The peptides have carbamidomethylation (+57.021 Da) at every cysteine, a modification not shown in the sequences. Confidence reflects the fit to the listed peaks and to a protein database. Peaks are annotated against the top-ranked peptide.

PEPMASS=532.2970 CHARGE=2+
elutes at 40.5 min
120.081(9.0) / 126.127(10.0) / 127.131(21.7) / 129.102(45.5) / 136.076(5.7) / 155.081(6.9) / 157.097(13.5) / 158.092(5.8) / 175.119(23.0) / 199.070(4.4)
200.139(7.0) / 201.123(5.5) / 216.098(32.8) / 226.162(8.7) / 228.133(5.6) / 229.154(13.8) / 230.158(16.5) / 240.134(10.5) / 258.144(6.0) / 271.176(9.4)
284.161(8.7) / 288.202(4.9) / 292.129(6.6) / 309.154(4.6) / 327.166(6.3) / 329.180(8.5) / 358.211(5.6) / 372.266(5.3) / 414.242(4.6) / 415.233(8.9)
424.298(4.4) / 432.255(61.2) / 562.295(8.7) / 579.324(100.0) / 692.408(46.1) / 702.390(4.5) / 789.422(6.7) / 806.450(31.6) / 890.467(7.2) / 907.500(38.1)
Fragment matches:
120.081  imm. F
129.102  a2
157.097  b2
158.092  y1-NH3
175.119  y1
200.139  internal-NL-CO
201.123  internal-VT
216.098  internal-TN
228.133  internal-NL
240.134  b3-H2O
258.144  b3
271.176  y2-NH3
288.202  y2
292.129  internal-FGS
329.180  internal-TNL
358.211  y3-NH3
414.242  y4-H2O
415.233  y4-NH3
432.255  y4
562.295  y5-NH3
579.324  y5
692.408  y6
789.422  y7-NH3
806.450  y7
890.467  y8-NH3
907.500  y8
Candidates, best first:
1. GVTNLFGSLR: 99%
Modifications: none; Formula: C47H78N14O14; Calculated monoisotopic mass: 1062.5822 Da; Intensity explained: 81%; Protein: GuaB3 family IMP dehydrogenase-related protein (KCV87_23315, A0AA45L2Q8); Observed mass: 1062.579 Da

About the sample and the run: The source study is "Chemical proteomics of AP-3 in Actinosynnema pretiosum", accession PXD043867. This one is from Actinosynnema pretiosum. Sample details: strain: ATCC 31280; material: mycelium cell lysate; genotype: wild type; extract: photoaffinity probe pull-down, streptavidin enrichment; tmt mix: dead-YNE control probe (126) and QG-YNE AP-3 probe (127). Peptides were generated by digestion with trypsin. Spectra were recorded on Orbitrap Fusion Lumos using HCD fragmentation.